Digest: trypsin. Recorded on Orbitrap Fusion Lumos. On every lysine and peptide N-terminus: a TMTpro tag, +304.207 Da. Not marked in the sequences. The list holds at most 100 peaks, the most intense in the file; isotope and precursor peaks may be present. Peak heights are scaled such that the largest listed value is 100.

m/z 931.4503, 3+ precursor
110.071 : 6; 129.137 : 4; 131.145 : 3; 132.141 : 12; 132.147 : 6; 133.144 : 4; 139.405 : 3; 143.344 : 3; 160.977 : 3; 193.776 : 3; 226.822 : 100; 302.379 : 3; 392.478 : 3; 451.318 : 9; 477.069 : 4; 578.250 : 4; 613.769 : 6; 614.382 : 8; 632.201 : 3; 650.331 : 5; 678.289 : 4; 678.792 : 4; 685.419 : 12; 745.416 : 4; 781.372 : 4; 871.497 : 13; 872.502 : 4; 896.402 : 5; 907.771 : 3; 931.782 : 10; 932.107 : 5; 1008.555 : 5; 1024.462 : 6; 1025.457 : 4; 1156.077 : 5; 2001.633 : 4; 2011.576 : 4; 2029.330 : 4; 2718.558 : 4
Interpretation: TEDMDQMAEMGVAAHWAYK, probability 0.99
Modified residues: only the fixed ones; Molecular formula: C109[13C]14H188N26[15N]4O37S3; Observed mass: 2791.329 Da; Residues whose order the peaks leave open: T1-D3, M7-A14
Assigned peaks:
y(1)+ +K	451.318
y(2)+ +Y	614.382
y(3)+ +A	685.419
y(4)+ +W	871.497
y(5)+ +H	1008.555
b(3)+ +TED	650.331
b(4)+ +M	781.372
b(5)+ +D	896.402
b(6)+ +Q	1024.462
imm H	110.071
reporter ion	129.137
reporter ion	131.145
reporter ion	132.141
reporter ion	132.147
reporter ion	133.144
y(4)+ isotope	872.502
b(6)+ isotope	1025.457